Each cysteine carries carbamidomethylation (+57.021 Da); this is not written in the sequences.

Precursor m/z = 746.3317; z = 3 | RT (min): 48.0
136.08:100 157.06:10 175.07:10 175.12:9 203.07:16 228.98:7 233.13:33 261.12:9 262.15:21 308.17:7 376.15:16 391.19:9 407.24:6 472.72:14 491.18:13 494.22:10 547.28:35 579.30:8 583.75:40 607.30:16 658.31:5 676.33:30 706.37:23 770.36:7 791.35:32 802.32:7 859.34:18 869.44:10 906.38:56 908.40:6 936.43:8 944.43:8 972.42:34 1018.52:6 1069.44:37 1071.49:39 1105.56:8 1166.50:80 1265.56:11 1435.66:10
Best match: SEYPMAHGVVPYDDEGVESR [secure, 99%]
Modified residues: none
Chemical formula: C96H141N25O35S
Calculated monoisotopic mass: 2235.9743 Da
Mass error: -0.4 ppm
Measured neutral mass: 2235.973 Da
Residues whose order the peaks leave open: S1-V9, G16-V17
Fragment ions: 136.08 is immonium Y; 175.12 is y_1; 233.13 is internal YP-CO; 261.12 is internal YP; 262.15 is y_2; 376.15 is internal PYD; 391.19 is y_3; 491.18 is internal PYDD; 494.22 is internal PMAHG; 547.28 is y_5; 583.75 is y_10++; 658.31 is y_6-H2O; 676.33 is y_6; 791.35 is y_7; 906.38 is y_8; 944.43 is a_9; 972.42 is b_9; 1069.44 is y_9; 1071.49 is b_10; 1166.50 is y_10; 1265.56 is y_11

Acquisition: Recorded for this sample: organism: Metallosphaera javensis; material: whole cells; treatment: none (host monoculture). Proteolysis was carried out with trypsin. Data were collected with HCD fragmentation on Orbitrap Exploris 480.